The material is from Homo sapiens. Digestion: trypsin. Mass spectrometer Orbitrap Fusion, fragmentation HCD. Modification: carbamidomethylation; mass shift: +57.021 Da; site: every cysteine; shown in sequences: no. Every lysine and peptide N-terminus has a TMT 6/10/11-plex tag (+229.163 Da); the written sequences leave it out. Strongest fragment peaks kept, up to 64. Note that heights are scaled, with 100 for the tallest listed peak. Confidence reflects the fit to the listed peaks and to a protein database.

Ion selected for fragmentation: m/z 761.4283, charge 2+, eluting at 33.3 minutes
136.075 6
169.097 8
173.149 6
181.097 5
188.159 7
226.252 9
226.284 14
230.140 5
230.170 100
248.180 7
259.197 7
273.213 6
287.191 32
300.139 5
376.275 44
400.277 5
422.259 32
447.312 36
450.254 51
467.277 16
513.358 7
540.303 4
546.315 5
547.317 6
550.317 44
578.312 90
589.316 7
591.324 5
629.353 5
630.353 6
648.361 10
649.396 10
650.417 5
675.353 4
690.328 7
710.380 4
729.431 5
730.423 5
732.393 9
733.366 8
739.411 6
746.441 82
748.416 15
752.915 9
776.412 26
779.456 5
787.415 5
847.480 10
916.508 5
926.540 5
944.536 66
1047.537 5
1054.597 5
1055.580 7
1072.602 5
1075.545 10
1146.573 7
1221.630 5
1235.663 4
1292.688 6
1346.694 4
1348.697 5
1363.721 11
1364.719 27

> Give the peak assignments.
376.275 [y1 +K], 447.312 [y2 +A], 746.441 [y5 +PAM], 944.536 [y7 +PT], 1072.602 [y8 +Q], 1235.663 [y9 +Y], 287.191 [b1 +G], 450.254 [b2 +Y], 578.312 [b3 +Q], 776.412 [b5 +PT], 1075.545 [b8 +PAM], 1146.573 [b9 +A], 926.540 [y7-H2O], 1054.597 [y8-H2O], 1055.580 [y8-NH3], 259.197 [a1], 422.259 [a2], 550.317 [a3], 748.416 [a5], 752.915 [parent-NH3²⁺], 169.097 [int PA], 300.139 [int PAM], 136.075 [imm. Y], 230.170 [intact tag]

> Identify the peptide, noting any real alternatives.
GYQPTPAMAK (0.99)

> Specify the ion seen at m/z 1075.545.
At m/z 1075.545: b8, corresponding to the first 8 residues (GYQPTPAM), charge 1+.

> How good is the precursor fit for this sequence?
The expected m/z is 761.4286, making the error -0.4 ppm.